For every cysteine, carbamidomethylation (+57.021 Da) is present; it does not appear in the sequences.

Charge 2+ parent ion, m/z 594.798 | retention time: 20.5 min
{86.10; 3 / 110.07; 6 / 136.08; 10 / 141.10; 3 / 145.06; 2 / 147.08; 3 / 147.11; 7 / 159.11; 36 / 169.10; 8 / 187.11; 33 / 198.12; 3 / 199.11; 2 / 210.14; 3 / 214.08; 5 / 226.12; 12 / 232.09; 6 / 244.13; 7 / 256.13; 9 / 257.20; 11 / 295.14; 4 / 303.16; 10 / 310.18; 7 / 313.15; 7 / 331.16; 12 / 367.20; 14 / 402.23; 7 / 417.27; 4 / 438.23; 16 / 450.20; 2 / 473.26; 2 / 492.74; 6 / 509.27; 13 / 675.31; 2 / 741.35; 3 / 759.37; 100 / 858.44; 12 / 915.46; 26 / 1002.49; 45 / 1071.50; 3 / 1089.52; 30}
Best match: VSSGVYSAAGYK
Conf.: 99%
Modified residues: none | Formula: C53H81N13O18 | Intensity explained: 88% | Bond coverage: 10 of 11 | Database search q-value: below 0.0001 | Species: Sordaria macrospora | Neutral mass: 1187.581 Da
Fragment annotation:
mz,ion
136.08,immonium Y
145.06,int SG
147.11,y1
159.11,a2
169.10,b2-H2O
187.11,b2
214.08,int SSG-H2O
226.12,int SGV-H2O
232.09,int SSG
244.13,int SGV
256.13,b3-H2O
303.16,a4
310.18,y2
313.15,b4-H2O
331.16,b4
367.20,y3
438.23,y4
492.74,y10-H2O++
509.27,y5
741.35,y7-H2O
759.37,y7
858.44,y8
915.46,y9
1002.49,y10
1089.52,y11

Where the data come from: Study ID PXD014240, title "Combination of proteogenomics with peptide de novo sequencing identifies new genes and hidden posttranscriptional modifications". The sample was prepared from Sordaria macrospora. Sample conditions: strain: R19027 (wild type); genotype: wild type; genome: PRJNA391581; material: mycelium; time: 7 days; medium: BMM liquid medium; method: trypsin digestion, pH 8. Digested with trypsin.